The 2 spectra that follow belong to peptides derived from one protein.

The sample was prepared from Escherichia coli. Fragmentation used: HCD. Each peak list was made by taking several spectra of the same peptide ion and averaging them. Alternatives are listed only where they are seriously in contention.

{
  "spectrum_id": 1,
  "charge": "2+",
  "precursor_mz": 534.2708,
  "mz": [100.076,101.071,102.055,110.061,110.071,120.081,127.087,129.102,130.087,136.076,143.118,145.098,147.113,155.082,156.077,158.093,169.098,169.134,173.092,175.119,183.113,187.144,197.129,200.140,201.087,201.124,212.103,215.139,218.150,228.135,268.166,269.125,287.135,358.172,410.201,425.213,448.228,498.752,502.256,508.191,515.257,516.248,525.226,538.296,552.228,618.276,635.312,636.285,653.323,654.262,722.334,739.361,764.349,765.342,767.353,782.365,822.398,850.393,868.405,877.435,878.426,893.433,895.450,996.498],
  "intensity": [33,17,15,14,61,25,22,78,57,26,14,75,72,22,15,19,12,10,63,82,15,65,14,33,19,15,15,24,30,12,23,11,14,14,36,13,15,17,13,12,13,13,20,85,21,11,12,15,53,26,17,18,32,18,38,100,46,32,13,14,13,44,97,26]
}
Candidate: ATLEDLGQAK and a sodium ion in place of a proton (+21.982 Da), position not fixed by the fragments
Confidence: secure
Ions assigned: y(1) 147.11; y(2) 218.15; y(6) 653.32; y(7) 782.37; y(8) 895.45; y(8)^2 448.23; y(9) 996.50; y(9)^2 498.75; b(2) 173.09; b(5) 552.23; b(7) 722.33; b(8) 850.39; y(1)-18 129.10; y(1)-17 130.09; y(2)-18 200.14; y(2)-17 201.12; y(6)-18 635.31; y(7)-18 764.35; y(7)-17 765.34; y(8)-18 877.44; y(8)-17 878.43; b(2)-18 155.08; b(3)-18 268.17; a(2) 145.10; a(8) 822.40; int TL-28 187.14; int TL-18 197.13; int TL 215.14; immonium Q 101.07; immonium E 102.06

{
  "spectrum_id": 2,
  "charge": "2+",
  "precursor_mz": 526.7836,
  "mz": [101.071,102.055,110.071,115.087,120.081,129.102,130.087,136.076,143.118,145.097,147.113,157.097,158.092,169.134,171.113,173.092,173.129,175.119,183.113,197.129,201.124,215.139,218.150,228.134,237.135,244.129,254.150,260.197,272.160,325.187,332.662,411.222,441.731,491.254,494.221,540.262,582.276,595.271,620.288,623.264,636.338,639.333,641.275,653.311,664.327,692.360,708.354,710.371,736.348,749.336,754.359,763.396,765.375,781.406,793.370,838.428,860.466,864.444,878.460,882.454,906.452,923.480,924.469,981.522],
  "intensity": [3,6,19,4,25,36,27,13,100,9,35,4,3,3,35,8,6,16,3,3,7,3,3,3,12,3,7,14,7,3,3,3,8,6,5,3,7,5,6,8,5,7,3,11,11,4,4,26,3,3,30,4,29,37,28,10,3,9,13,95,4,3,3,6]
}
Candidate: AVTAAVEELK with a sodium ion in place of a proton (+21.982 Da) (unlocalised)
Confidence: secure
Ions assigned: y(1) 147.11; y(2) 260.20; y(4) 540.26; y(5) 639.33; y(6) 710.37; y(7) 781.41; y(8) 882.45; y(8)^2 441.73; y(9) 981.52; b(2) 171.11; b(3) 272.16; b(7) 664.33; b(8) 793.37; b(9) 906.45; y(1)-18 129.10; y(1)-17 130.09; y(6)-18 692.36; y(7)-18 763.40; y(8)-18 864.44; b(3)-18 254.15; b(4)-18 325.19; a(2) 143.12; a(7) 636.34; a(8) 765.38; a(9) 878.46; int TA-28 145.10; int TA 173.09; int VT-28 173.13; int VT-18 183.11; int VT 201.12; int TAA 244.13; immonium E 102.06

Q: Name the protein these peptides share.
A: Chaperonin GroEL (groEL, P0A6F5).

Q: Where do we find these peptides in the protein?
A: AVTAAVEELK (123-132), ATLEDLGQAK (312-321).

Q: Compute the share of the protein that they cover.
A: 4%, that is 20 of 548 residues.